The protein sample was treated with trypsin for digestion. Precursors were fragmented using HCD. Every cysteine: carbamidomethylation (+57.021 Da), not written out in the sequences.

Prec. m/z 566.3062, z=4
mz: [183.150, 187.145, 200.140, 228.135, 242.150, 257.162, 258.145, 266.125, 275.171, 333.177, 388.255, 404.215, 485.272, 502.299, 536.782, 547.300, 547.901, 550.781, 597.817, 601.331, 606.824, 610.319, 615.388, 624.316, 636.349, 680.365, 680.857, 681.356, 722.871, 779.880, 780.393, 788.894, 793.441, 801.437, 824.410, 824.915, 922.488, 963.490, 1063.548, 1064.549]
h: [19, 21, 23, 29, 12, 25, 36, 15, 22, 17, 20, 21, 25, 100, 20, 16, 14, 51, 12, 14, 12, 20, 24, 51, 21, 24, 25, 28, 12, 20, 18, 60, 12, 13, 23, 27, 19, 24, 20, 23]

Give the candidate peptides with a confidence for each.
KPIDFSQFHFITDAINLQK
Match confidence: 0.99

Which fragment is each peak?
- y2, 275.171
- y3, 388.255
- y4, 502.299
- y5, 615.388
- y7, 801.437
- b5, 601.331
- b8, 963.490
- b9²⁺, 550.781
- b10²⁺, 624.316
- b11²⁺, 680.857
- b13²⁺, 788.894
- b14²⁺, 824.410
- y2-H2O, 257.162
- y2-NH3, 258.145
- y4-NH3, 485.272
- b12-NH3²⁺, 722.871
- b13-H2O²⁺, 779.880
- b13-NH3²⁺, 780.393
- int(IN-CO), 200.140
- int(IN), 228.135
- int(LQ), 242.150
- b11²⁺+i, 681.356
- b14²⁺+i, 824.915
Probable co-eluting peptide: HQLVSAFTLNTMELIYAGEK, 4+, precursor 567.05. Ions: b2 266.125, y3 333.177, y4 404.215, b6 636.349, y6 680.365, y7 793.441, y8 922.488